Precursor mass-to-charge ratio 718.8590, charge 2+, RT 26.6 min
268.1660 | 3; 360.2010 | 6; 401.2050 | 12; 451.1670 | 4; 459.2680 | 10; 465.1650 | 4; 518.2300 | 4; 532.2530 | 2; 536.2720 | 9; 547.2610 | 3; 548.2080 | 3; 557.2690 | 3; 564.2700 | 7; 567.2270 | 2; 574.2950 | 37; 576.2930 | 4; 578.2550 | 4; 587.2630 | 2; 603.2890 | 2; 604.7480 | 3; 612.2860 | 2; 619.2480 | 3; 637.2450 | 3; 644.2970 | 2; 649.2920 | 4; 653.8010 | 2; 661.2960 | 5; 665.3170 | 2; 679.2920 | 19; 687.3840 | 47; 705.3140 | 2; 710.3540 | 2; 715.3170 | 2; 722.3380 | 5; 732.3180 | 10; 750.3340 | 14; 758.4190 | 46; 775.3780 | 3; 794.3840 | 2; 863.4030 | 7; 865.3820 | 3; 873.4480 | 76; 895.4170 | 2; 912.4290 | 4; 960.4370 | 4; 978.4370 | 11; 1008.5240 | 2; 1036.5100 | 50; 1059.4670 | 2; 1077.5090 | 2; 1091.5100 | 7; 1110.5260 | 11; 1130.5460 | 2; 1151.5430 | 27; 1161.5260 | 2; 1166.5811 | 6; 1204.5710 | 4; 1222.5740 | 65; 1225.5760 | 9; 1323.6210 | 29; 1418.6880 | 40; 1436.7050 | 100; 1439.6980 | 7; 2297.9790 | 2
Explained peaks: 360.2010 = y3 +ANR, 459.2680 = y4 +V, 574.2950 = y5 +D, 687.3840 = y6 +L, 758.4190 = y7 +A, 873.4480 = y8 +D, 1036.5100 = y9 +Y, 1151.5430 = y10 +D, 1222.5740 = y11 +A, 1323.6210 = y12 +T, 401.2050 = b4, 564.2700 = b5 +Y, 679.2920 = b6 +D, 750.3340 = b7 +A, 978.4370 = b9 +LD, 1077.5090 = b10 +V, 557.2690 = y5-NH3, 1204.5710 = y11-H2O, 653.8010 = y12-NH3^2+, 268.1660 = b3-H2O, 732.3180 = b7-H2O, 960.4370 = b9-H2O, 1130.5460 = b11-H2O, 536.2720 = a5, 722.3380 = a7, 710.3540 = precursor-NH3^2+, 1436.7050 = precursor, 465.1650 = ADYD internal
Putative peptide: LTADYDALDVANR - very strong
Formula: C61H97N17O23; Intensity explained: 79%; Cleavages seen: 10 of 12; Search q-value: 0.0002; From protein: 60S ribosomal protein L23a (AM587_10008748, W2MDA9); Protein's organism: Phytophthora nicotianae; Observed mass: 1435.703 Da; Order not shown by the fragments: A11-R13

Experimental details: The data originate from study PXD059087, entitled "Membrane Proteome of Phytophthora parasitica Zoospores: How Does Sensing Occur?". The sample material stems from Phytophthora nicotianae. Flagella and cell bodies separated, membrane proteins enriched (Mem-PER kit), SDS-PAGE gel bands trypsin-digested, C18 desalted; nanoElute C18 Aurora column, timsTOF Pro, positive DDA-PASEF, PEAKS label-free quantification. Recorded for this sample: material: zoospore flagella membrane fraction; time: zoospore stage; medium: V8 liquid medium, then 2% water agar for 7 days, zoospores released in water; extract: membrane-enriched (Mem-PER), SDS-PAGE gel band in-gel tryptic digest. Proteins were digested with trypsin. Instrument = timsTOF Pro.